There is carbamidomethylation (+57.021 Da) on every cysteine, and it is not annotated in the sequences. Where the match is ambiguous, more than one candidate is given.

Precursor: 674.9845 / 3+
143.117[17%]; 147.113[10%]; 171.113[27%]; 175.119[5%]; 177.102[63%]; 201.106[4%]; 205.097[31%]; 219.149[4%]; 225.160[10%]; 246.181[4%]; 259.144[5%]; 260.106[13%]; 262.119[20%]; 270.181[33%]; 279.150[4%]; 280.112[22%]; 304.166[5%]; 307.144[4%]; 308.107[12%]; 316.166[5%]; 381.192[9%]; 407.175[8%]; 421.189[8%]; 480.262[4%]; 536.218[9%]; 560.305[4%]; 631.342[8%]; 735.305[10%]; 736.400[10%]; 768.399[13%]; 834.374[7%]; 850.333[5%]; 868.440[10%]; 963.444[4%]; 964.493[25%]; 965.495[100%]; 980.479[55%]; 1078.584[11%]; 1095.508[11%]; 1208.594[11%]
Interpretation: GFGFVCFLDPDHAENAVK [99%]
Mods: only the fixed ones | Molecular formula: C92H131N23O27S | Error: +0.6 ppm | Matched intensity: 42% | Cleavages seen: 10 of 17 | Organism: Schistosoma mansoni | Neutral mass: 2021.932 Da | Order taken from the database: G1-F2, F4-F7, P10-D11, E14-A16
Fragment ions: 147.113 y1, 246.181 y2, 560.305 y5, 631.342 y6, 768.399 y7, 980.479 y9, 1095.508 y10, 1208.594 y11, 205.097 b2, 262.119 b3, 177.102 a2, 304.166 GFV internal, 407.175 FVC internal, 421.189 CFL internal, 536.218 CFLD internal

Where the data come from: The biological material was derived from Schistosoma mansoni. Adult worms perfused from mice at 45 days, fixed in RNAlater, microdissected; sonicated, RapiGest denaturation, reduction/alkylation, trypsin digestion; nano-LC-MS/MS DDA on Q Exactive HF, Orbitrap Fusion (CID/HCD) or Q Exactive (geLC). Conditions of this sample: material: esophageal fragment; time: adult, 45 days after mouse infection. Digestion enzyme: trypsin.